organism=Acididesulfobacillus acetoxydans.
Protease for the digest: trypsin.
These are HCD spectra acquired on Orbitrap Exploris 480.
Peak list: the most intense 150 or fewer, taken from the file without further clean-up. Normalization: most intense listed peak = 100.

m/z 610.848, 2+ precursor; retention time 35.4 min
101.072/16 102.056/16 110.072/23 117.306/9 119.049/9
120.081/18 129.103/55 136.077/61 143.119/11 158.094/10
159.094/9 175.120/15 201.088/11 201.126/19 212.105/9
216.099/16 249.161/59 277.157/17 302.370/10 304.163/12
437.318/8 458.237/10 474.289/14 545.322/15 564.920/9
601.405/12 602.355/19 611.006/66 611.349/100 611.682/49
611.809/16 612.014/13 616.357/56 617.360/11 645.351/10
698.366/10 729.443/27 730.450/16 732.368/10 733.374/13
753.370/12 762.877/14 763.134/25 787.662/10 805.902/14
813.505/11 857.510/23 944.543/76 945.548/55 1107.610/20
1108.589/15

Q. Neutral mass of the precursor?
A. It comes to 1219.681 Da, via (m/z − 1.00728) × 2.

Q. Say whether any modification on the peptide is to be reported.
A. Modifications to report: none.

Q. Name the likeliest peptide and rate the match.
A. IYSQIAAWLR [firm, 99%]

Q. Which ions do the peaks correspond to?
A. y1 (175.120); y3 (474.289); y4 (545.322); y5 (616.357); y6 (729.443); y7 (857.510); y8 (944.543); y9 (1107.610); b2 (277.157); y1-17 (158.094); a2 (249.161); internal SQ (216.099); imm Q (101.072); imm Y (136.077); imm W (159.094); y5 isotope (617.360); y6 isotope (730.450); y8 isotope (945.548)

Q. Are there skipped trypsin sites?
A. Missed sites: 0.